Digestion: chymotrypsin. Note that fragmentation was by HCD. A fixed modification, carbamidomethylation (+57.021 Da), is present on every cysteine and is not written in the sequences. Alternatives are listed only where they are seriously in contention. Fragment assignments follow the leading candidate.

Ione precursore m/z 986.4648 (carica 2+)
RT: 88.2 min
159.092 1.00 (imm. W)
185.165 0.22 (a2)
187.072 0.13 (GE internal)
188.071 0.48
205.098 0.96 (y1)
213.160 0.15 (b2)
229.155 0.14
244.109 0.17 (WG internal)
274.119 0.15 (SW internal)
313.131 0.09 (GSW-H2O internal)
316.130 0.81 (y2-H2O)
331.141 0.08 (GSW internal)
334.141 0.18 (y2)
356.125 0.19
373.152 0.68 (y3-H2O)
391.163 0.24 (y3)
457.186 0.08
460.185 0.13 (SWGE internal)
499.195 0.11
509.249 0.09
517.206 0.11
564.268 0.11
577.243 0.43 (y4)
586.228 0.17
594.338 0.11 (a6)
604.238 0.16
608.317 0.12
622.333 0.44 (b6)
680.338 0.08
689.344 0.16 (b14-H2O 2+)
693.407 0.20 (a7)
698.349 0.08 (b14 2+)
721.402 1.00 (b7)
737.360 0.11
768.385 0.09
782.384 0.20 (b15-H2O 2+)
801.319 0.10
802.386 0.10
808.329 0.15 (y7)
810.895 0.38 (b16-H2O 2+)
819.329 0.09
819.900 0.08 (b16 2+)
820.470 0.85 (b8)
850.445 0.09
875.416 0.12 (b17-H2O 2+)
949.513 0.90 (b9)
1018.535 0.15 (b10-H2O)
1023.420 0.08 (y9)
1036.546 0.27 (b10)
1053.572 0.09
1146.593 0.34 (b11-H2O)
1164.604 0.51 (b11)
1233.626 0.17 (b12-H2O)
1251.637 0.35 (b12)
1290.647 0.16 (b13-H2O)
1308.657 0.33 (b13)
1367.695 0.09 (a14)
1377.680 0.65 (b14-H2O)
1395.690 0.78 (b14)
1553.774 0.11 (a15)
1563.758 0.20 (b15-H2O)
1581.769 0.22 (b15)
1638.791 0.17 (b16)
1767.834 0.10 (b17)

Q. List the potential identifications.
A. VLGNTHVVESQSGSWGEW, probability 99%

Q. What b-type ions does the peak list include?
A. b2, b6, b7, b8, b9, b10, b11, b12, b13, b14, b15, b16 and b17.